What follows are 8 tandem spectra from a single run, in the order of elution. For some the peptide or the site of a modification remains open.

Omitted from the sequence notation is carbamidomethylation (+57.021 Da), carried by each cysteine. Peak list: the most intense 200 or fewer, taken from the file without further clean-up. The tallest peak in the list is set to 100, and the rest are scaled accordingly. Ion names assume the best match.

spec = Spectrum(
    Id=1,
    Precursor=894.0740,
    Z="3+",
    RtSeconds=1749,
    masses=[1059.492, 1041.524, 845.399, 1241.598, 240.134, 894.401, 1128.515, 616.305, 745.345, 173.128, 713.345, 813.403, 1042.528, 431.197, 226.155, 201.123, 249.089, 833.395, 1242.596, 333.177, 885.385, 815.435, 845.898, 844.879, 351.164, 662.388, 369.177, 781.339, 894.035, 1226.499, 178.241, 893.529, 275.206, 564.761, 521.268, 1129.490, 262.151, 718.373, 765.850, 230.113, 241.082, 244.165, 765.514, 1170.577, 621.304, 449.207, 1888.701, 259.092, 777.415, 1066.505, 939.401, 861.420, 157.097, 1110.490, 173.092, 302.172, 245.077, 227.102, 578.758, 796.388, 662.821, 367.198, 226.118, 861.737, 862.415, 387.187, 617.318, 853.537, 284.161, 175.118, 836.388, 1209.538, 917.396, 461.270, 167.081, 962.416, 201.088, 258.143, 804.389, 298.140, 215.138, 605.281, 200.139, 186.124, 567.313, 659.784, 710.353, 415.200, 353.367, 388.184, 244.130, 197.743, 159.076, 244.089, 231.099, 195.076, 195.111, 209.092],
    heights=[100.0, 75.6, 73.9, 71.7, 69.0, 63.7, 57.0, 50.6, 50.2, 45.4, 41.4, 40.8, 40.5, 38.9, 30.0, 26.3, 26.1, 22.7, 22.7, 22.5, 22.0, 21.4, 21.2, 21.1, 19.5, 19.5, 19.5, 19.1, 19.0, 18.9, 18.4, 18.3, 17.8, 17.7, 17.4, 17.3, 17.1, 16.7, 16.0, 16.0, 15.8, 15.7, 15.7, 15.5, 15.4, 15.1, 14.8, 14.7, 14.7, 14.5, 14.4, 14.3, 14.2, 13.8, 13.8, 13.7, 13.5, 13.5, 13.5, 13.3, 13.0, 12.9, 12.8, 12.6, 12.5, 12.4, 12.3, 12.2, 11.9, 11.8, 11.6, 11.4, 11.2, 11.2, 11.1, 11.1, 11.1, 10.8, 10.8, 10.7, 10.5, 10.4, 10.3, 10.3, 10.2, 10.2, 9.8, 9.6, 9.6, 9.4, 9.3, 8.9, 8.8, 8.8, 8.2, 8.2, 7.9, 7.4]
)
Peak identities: b2-H3PO4 = 167.08, y1 = 175.12, y2 = 262.15, y9 2+ = 521.27, y5 = 616.31, y11 2+ = 621.30, y7 = 815.44, y16-NH3 2+ = 833.40, y9 = 1041.52, y9 iso1 = 1042.53, y10 = 1170.58, b22 2+ = 1209.54, y11 = 1241.60, y11 iso1 = 1242.60
Best match: S[+79.9663]PLKESCDSSPGLAEPEAKPQESR selected as M+1 (prob. 40%) or SPLKESCDSS[+79.9663]PGLAEPEAKPQESR selected as M+1 (prob. 40%) or SPLKESCDS[+79.9663]SPGLAEPEAKPQESR selected as M+1 (prob. 10%)
Same sequence; the site is what is uncertain.
Source protein: Transforming acidic coiled-coil-containing protein 1 (Tacc1, Q6Y685); Measured neutral mass: 2679.200 Da (M+1 peak)

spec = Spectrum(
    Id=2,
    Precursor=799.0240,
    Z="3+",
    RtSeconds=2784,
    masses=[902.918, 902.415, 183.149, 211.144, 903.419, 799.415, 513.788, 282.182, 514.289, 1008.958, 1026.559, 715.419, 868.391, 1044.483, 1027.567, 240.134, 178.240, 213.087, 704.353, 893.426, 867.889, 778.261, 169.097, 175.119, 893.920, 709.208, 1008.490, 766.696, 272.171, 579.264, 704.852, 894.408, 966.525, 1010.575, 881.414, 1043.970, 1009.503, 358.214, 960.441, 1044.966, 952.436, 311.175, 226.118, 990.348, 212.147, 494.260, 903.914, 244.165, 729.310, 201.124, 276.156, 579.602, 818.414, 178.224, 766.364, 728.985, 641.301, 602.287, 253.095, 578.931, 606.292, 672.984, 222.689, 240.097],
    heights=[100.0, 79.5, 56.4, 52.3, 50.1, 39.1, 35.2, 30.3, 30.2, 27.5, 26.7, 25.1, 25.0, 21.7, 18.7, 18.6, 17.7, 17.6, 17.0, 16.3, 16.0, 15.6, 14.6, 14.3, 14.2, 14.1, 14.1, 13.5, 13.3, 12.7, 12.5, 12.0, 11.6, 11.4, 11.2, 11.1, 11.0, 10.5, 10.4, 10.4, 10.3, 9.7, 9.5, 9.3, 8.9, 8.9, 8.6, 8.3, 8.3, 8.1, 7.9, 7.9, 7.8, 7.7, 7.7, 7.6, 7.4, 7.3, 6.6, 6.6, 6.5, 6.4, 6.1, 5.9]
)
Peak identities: internal AP = 169.10, y1 = 175.12, a2 = 183.15, internal SI = 201.12, b2 = 211.14, b2 iso1 = 212.15, internal PD = 213.09, internal HD = 253.10, y2 = 272.17, b3 = 282.18, y6 2+ = 358.21, b5 = 494.26, y9 2+ = 513.79, y9 2+ iso1 = 514.29, y12 2+ = 704.35, y12 2+ iso1 = 704.85, y6 = 715.42, p-H3PO4 3+ = 766.36, p-H3PO4 3+ iso1 = 766.70, y16-H3PO4 2+ = 902.42, y16-H3PO4 2+ iso1 = 902.92, y16-H3PO4 2+ iso2 = 903.42, y16-H3PO4 2+ iso3 = 903.91, y9 = 1026.56, y9 iso1 = 1027.57, y19-H3PO4 2+ = 1043.97
Best match: PLAPDPS[+79.9663]DDEHDPVDSISRPR (prob. 90%)
Cleavages seen: 8 of 20; Source protein: Unconventional myosin-XVIIIa (Myo18a, Q9JMH9); Measured neutral mass: 2394.050 Da

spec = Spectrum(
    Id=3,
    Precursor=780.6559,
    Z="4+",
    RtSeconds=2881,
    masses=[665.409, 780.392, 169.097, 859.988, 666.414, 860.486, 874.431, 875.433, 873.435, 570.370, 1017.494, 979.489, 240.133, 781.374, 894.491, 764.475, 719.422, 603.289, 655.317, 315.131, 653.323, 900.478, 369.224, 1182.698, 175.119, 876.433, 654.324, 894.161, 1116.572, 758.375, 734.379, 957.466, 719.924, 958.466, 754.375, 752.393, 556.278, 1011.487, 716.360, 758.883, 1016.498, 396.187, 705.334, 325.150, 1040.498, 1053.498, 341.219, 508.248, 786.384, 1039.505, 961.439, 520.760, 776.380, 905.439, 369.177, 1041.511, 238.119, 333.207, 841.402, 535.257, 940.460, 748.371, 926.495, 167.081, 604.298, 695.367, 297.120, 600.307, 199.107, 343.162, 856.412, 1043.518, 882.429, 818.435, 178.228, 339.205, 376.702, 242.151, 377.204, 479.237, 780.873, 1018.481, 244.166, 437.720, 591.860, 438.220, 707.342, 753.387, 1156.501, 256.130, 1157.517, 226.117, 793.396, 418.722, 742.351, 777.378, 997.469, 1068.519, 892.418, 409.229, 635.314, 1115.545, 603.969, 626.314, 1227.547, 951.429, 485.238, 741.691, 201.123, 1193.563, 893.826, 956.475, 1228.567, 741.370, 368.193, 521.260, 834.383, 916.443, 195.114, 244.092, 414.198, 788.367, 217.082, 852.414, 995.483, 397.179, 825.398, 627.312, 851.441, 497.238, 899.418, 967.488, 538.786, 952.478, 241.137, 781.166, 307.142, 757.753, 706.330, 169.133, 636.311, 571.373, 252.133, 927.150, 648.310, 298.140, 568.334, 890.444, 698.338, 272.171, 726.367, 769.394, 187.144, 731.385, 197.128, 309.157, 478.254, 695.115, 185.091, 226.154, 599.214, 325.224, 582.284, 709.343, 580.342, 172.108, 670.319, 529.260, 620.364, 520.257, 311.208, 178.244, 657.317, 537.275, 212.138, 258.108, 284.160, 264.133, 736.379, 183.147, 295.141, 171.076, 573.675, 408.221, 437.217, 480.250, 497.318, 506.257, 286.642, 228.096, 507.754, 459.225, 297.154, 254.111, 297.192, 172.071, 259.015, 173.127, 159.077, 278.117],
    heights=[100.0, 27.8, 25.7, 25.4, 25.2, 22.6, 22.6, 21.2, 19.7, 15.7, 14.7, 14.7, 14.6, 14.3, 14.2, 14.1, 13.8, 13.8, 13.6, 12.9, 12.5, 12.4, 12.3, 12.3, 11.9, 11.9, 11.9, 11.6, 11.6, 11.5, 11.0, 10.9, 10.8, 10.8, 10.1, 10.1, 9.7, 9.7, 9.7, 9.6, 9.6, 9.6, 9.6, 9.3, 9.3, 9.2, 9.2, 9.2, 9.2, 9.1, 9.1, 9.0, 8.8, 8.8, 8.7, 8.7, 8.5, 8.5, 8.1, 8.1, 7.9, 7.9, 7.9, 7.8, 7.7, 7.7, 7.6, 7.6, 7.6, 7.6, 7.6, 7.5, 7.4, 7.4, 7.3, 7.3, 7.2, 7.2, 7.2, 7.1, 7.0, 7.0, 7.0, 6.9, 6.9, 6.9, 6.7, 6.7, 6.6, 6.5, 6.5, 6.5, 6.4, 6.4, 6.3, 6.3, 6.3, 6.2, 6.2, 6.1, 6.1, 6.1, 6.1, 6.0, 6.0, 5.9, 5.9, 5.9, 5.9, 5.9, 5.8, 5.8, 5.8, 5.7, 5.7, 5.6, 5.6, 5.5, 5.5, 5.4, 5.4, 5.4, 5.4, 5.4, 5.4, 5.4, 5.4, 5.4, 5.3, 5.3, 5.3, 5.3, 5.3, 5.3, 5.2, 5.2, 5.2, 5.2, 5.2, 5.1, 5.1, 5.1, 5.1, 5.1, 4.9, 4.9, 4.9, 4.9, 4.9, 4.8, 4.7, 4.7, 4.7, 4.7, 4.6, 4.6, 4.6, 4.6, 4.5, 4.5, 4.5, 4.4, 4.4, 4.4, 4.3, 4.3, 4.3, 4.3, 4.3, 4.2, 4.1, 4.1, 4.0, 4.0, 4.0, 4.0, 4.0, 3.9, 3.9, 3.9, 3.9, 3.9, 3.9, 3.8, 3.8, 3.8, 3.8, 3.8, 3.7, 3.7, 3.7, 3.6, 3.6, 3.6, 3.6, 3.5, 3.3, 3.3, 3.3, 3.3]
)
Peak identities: b2 = 169.10, y1 = 175.12, b3-H2O = 238.12, b3 = 256.13, y2 = 272.17, internal PAK = 297.19, b4-H2O = 325.15, internal PVK = 325.22, y6 2+ = 333.21, b4 = 343.16, internal SSPP = 369.18, y3 = 369.22, internal PPSQS = 497.24, y4 = 497.32, y11 2+ = 591.86, y6 = 665.41, y6 iso1 = 666.41, y14 2+ = 719.42, y14 2+ iso1 = 719.92, y7 = 764.48, y17 2+ = 859.99, y17 2+ iso1 = 860.49, b10-H2O = 892.42, y27 3+ = 926.50, b22 2+ = 1053.50, y11 = 1182.70
Best match: PASSPPSQSAS[+79.9663]PVKPPSPGTPALHVPAKPPR (prob. 45%) or PASSPPSQS[+79.9663]ASPVKPPSPGTPALHVPAKPPR (prob. 20%) or PASSPPS[+79.9663]QSASPVKPPSPGTPALHVPAKPPR (prob. 15%) or PASS[+79.9663]PPSQSASPVKPPSPGTPALHVPAKPPR (prob. 10%)
Same sequence; the site is what is uncertain.
Source protein: Caskin-1 (Caskin1, Q6P9K8); Measured neutral mass: 3118.594 Da

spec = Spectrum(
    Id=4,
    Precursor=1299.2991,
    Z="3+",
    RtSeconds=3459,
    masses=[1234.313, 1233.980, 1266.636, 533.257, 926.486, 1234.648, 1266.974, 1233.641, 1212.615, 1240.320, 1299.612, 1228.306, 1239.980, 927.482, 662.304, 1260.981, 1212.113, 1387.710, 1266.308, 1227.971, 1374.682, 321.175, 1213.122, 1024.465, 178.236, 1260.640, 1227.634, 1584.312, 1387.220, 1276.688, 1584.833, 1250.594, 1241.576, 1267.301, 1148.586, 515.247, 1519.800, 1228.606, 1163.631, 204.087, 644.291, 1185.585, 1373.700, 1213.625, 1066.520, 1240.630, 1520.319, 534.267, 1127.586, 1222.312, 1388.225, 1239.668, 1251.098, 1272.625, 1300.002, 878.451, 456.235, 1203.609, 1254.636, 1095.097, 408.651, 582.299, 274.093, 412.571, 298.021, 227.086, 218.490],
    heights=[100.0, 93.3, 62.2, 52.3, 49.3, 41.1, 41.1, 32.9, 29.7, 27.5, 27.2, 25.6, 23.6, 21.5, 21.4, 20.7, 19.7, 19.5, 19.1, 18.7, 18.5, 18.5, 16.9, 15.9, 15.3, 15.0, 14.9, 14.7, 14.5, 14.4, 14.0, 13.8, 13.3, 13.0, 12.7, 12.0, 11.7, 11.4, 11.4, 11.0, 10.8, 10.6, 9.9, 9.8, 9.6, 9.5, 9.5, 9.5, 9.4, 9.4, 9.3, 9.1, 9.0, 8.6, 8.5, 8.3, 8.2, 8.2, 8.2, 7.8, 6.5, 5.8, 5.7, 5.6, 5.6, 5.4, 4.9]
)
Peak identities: y3 = 321.18, y5-H2O = 515.25, y5 = 533.26, b5-H2O = 582.30, y6-H2O = 644.29, y6 = 662.30, b15-H3PO4 2+ = 878.45, b8-H3PO4 = 926.49, b8-H3PO4 iso1 = 927.48, b8 = 1024.47, y11 = 1148.59, y22-NH3 2+ = 1203.61, y22 2+ = 1212.11, y22 2+ iso1 = 1212.62, y22 2+ iso2 = 1213.12, y22 2+ iso3 = 1213.63, p-H3PO4 3+ = 1266.31, p-H3PO4 3+ iso1 = 1266.64, p-H3PO4 3+ iso2 = 1266.97, p-H3PO4 3+ iso3 = 1267.30, y13 = 1373.70, b12-H3PO4 = 1374.68, y26-H3PO4 2+ = 1387.22, y26-H3PO4 2+ iso1 = 1387.71
Best match: MNQLLSRT[+79.9663]PALS[+79.9663]PQRPLTTQQPQSGTLKEPDSSK selected as M+1 (prob. 35%) or MNQLLS[+79.9663]RTPALS[+79.9663]PQRPLTTQQPQSGTLKEPDSSK selected as M+1 (prob. 25%) or other (prob. 40%)
Same sequence; the site is what is uncertain.
Measured neutral mass: 3894.875 Da (M+1 peak)

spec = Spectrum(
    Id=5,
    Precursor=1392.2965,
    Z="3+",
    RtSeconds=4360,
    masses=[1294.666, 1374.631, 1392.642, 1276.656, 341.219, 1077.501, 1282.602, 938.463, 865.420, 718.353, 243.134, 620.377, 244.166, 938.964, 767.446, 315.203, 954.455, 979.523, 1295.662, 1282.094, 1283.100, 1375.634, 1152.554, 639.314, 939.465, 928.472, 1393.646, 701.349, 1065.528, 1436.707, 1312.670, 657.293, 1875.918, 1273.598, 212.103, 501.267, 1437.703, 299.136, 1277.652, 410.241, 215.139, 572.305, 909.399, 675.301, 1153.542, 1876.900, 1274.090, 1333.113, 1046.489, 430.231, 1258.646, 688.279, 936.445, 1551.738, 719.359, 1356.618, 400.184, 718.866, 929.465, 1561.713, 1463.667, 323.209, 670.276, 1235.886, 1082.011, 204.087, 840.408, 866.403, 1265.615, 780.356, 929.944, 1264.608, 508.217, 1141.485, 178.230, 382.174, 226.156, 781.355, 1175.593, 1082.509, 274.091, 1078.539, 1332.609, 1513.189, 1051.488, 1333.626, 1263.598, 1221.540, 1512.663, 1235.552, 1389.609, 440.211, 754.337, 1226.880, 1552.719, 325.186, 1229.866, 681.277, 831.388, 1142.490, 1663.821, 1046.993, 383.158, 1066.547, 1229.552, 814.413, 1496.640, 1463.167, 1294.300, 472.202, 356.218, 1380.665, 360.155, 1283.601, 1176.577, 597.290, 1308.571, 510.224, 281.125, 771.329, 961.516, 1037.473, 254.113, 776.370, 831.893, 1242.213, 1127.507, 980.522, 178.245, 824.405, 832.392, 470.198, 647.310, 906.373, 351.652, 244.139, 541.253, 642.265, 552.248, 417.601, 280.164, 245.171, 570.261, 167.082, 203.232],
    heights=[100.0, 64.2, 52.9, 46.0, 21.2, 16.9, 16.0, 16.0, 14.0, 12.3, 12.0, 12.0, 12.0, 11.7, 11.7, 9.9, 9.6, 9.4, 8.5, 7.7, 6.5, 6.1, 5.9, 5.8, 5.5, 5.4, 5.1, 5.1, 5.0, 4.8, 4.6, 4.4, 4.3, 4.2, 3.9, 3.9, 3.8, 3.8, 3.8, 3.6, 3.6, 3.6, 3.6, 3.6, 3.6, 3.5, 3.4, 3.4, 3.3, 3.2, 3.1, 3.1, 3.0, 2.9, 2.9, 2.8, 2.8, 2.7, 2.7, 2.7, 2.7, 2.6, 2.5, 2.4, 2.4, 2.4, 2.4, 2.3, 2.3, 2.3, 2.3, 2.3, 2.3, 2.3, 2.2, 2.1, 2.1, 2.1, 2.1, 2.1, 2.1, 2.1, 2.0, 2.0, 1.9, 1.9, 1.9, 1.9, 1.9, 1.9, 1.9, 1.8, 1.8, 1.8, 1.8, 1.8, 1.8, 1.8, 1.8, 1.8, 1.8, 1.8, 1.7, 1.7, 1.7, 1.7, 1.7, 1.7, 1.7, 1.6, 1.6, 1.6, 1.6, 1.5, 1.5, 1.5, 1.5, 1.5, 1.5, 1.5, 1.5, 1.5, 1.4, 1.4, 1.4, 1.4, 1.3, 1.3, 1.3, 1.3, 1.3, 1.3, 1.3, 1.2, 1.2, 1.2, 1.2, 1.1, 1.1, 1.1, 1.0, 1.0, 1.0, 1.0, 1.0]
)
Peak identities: a2 = 215.14, y2-H2O = 226.16, b2 = 243.13, b2 iso1 = 244.14, y2 = 244.17, y2 iso1 = 245.17, internal PNS-H2O = 281.13, internal PNS = 299.14, y3 = 315.20, internal LPN = 325.19, b3 = 356.22, internal PNST = 400.18, y4 = 430.23, internal PVQN[+0.9840] = 440.21, y5 = 501.27, y6 = 572.31, y7 = 701.35, y14 2+ = 718.87, y15 2+ = 776.37, b8-H2O = 824.41, y16-H2O 2+ = 831.39, y16-H2O 2+ iso1 = 831.89, y16-H2O 2+ iso2 = 832.39, y16 2+ = 840.41, y9 = 928.47, y18-NH3 2+ = 929.94, y18 2+ = 938.46, y18 2+ iso1 = 938.96, y18 2+ iso2 = 939.47, y20 2+ = 1046.49, y20 2+ iso1 = 1046.99, y10 = 1065.53, y21 2+ = 1082.01, y21 2+ iso1 = 1082.51, y11 = 1152.55, y23-NH3 2+ = 1221.54, b12-H2O = 1282.60, b12-H2O iso1 = 1283.60, y14 = 1436.71, y14 iso1 = 1437.70, y15 = 1551.74, y18 = 1875.92
Best match: IELPNSTSTEVEMTPSS[+79.9663]EASEPVQN[+0.9840]GNLSHNIEAADAPK (prob. 90%)
Cleavages seen: 17 of 38; Source protein: Sodium/potassium/calcium exchanger 2 (Slc24a2, Q8BUN9); Measured neutral mass: 4173.868 Da

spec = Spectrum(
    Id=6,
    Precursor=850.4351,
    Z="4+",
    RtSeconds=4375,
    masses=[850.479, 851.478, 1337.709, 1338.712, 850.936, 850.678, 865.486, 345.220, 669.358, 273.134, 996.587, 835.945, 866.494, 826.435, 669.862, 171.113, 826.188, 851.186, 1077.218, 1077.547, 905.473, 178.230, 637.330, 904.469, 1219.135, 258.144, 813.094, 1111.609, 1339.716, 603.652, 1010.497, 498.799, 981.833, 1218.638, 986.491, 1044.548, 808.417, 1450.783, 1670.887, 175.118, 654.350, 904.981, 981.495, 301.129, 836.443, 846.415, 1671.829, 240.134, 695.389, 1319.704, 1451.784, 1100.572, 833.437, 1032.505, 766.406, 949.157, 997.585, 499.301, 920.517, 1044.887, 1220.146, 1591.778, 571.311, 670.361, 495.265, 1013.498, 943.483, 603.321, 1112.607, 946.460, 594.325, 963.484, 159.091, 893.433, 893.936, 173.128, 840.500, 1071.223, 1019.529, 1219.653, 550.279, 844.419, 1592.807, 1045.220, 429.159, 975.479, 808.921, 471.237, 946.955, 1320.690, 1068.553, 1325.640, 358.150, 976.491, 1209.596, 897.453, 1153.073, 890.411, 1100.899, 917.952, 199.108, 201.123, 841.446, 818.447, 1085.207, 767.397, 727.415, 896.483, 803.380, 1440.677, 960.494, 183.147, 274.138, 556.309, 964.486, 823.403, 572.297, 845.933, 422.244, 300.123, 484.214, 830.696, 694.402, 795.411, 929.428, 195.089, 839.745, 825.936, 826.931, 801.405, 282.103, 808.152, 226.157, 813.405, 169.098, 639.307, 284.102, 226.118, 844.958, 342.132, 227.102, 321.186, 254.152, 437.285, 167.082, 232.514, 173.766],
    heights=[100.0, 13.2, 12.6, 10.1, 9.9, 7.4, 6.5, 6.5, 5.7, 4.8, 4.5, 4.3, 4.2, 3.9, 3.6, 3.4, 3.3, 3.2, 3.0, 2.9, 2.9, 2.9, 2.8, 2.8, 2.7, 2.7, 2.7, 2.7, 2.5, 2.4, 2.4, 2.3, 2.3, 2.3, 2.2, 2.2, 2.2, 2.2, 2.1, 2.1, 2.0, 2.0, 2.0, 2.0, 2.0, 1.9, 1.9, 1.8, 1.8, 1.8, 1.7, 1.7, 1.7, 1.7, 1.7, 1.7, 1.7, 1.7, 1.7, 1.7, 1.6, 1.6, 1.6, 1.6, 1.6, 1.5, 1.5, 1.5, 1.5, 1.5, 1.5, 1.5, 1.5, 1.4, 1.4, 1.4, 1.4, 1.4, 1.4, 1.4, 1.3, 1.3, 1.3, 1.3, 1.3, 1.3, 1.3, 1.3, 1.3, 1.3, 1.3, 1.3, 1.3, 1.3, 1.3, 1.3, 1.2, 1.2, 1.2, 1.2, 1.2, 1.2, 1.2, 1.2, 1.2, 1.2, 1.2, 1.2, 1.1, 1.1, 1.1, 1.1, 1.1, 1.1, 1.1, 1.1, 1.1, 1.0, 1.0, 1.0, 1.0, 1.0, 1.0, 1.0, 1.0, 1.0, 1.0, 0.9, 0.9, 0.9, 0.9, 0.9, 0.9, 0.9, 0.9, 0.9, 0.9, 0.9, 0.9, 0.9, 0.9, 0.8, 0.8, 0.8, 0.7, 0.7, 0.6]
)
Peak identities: internal PA = 169.10, b2 = 171.11, internal SL-CO = 173.13, internal HG = 195.09, internal TP = 199.11, internal SL = 201.12, internal PE = 227.10, b3-H2O = 240.13, b3 = 258.14, internal YH-CO = 273.13, internal YH-CO iso1 = 274.14, internal YH = 301.13, internal PEN[+0.9840] = 342.13, y3 = 345.22, internal YHG = 358.15, internal LYHG = 471.24, y9 2+ = 498.80, y9 2+ iso1 = 499.30, y10 2+ = 556.31, y5 = 571.31, y16 3+ = 603.32, y16 3+ iso1 = 603.65, y12 2+ = 669.36, y12 2+ iso1 = 669.86, y12 2+ iso2 = 670.36, y6 = 727.42, p-H3PO4 4+ = 825.94, p-H3PO4 4+ iso1 = 826.19, p-H3PO4 4+ iso2 = 826.44, y15 2+ = 835.95, y15 2+ iso1 = 836.44, y7 = 840.50, p-H2O 4+ = 845.93, b9-H2O = 865.49, b9-H2O iso1 = 866.49, b17 2+ = 893.43, b17 2+ iso1 = 893.94, y16 2+ = 904.47, b26 3+ = 943.48, y9 = 996.59, y9 iso1 = 997.59, y30 3+ = 1100.57, y30 3+ iso1 = 1100.90, y10 = 1111.61, y10 iso1 = 1112.61, b22-H3PO4 2+ = 1153.07, y12-H2O = 1319.70, y12-NH3 = 1320.69, y12 = 1337.71, y12 iso1 = 1338.71, y12 iso2 = 1339.72, y13 = 1450.78, y13 iso1 = 1451.78, b15 = 1591.78, y15 = 1670.89
Best match: VASLSPARTPPAS[+79.9663]LYHGYLPEN[+0.9840]GVLRPEPTK (prob. 90%)
Cleavages seen: 14 of 30; Source protein: Synaptopodin (Synpo, Q8CC35); Measured neutral mass: 3397.711 Da

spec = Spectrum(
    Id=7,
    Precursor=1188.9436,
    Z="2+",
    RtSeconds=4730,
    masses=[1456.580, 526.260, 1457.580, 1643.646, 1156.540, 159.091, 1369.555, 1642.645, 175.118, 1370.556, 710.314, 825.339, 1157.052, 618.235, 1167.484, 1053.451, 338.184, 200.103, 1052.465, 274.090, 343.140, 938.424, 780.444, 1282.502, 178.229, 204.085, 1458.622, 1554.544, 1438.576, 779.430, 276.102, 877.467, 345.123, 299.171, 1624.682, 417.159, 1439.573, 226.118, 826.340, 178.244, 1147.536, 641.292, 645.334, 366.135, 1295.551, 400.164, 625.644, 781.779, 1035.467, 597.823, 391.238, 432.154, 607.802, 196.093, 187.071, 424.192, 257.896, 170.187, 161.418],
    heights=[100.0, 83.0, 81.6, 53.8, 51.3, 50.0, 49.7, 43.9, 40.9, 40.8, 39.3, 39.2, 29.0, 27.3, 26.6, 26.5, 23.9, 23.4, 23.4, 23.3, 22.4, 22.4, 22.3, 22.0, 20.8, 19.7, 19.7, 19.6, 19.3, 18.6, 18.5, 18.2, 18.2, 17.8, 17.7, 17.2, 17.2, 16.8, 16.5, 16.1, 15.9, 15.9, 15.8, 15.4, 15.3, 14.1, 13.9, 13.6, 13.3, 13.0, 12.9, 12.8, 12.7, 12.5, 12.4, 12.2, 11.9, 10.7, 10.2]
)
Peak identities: W immonium = 159.09, y1 = 175.12, b3 = 276.10, y2 = 338.18, b4-H2O = 345.12, b5-H2O = 432.15, y4 = 526.26, b6-H2O = 618.24, y5 = 641.29, y6-H3PO4 = 710.31, y7-H3PO4 = 825.34, y7-H3PO4 iso1 = 826.34, y8-H3PO4 = 938.42, y9-H3PO4 = 1052.47, y10-H3PO4 = 1167.48, y11-H3PO4 = 1282.50, y12-H3PO4 = 1369.56, y12-H3PO4 iso1 = 1370.56, y13-H3PO4 = 1456.58, y13-H3PO4 iso1 = 1457.58, y13 = 1554.54, y14-H3PO4 = 1642.65, y14-H3PO4 iso1 = 1643.65
Best match: SGMSSWWSSDDNLDS[+79.9663]DSTYR selected as M+1 (prob. 95%)
Cleavages seen: 6 of 19; Source protein: Disks large-associated protein 2 (Dlgap2, Q8BJ42); Measured neutral mass: 2375.873 Da (M+1 peak)

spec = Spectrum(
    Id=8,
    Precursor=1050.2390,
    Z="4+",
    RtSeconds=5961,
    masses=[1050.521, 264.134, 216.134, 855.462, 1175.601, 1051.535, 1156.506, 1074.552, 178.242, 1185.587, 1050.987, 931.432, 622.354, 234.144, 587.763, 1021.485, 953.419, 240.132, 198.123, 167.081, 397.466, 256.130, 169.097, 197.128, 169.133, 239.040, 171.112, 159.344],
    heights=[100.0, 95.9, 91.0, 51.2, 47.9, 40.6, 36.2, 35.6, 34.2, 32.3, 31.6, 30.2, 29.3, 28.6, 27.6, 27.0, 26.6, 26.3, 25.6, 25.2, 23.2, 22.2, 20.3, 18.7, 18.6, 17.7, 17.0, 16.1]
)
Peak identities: b2-H2O = 198.12, b2 = 216.13, y2 = 234.14, b5-H3PO4 2+ = 240.13, y5 = 622.35, y7-NH3 = 855.46, y9 = 1074.55, y10 = 1175.60
Best match: SKS[+79.9663]PPPPEEEAKDEEEDQTLVNLDTYTSDLHFQISK selected as M+1 (prob. 35%) or S[+79.9663]KSPPPPEEEAKDEEEDQTLVNLDTYTSDLHFQISK selected as M+1 (prob. 10%) or SKSPPPPEEEAKDEEEDQT[+79.9663]LVNLDTYTSDLHFQISK selected as M+1 (prob. 5%) or other (prob. 50%)
Same sequence; the site is what is uncertain.
Measured neutral mass: 4196.927 Da (M+1 peak)

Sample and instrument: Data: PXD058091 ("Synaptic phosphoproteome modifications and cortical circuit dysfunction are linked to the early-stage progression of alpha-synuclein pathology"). Organism: Mus musculus. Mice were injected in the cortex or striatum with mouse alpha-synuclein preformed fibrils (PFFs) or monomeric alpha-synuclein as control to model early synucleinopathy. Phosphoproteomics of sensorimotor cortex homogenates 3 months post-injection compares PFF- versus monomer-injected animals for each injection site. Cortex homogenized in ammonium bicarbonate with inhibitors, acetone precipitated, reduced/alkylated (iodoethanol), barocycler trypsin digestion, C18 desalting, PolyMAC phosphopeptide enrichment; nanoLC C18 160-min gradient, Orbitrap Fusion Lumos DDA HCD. Conditions of this sample: strain: C57; material: sensorimotor cortex homogenate; treatment: alpha-synuclein preformed fibrils; time: 3 months post-injection; extract: phosphopeptide enrichment (PolyMAC). The proteins were cleaved with trypsin. How were the spectra acquired? On Orbitrap Fusion Lumos, using HCD.